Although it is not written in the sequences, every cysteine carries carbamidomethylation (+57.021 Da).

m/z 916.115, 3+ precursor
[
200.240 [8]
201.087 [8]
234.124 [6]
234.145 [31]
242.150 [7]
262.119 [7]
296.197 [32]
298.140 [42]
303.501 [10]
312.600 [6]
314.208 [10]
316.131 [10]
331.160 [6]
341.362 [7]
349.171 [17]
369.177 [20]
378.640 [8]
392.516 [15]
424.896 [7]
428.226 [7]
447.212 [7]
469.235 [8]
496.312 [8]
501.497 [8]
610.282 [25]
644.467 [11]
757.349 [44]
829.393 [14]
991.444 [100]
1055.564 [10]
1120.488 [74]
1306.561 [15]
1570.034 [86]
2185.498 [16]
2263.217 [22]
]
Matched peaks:
* 234.145 = y2
* 349.171 = y3
* 610.282 = y5
* 757.349 = y6
* 991.444 = y8
* 1120.488 = y9
* 1306.561 = y10
* 314.208 = b3
* 331.160 = y3-H2O
* 296.197 = b3-H2O
* 1055.564 = b10-NH3
* 201.087 = int. AE
* 234.124 = int. FN-CO
* 242.150 = int. LQ
* 262.119 = int. FN
* 298.140 = int. EPA
* 316.131 = int. WE
* 369.177 = int. PAEA
Ranking: {"LSLLQSLSTEPAEAWEYAFNFDSK": 0.90}
Formula: C126H184N28O41; Calculated monoisotopic mass: 2745.3174 Da; Matched intensity: 65%; Backbone bonds with an ion: 8 of 23; Residues the ladder does not order: L1-L3, L4-A14, Y17-A18, N20-F21, S23-K24

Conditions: Species sampled: Schistosoma mansoni. Sample details: material: esophageal fragment; time: adult, 45 days after mouse infection. The protease here was trypsin.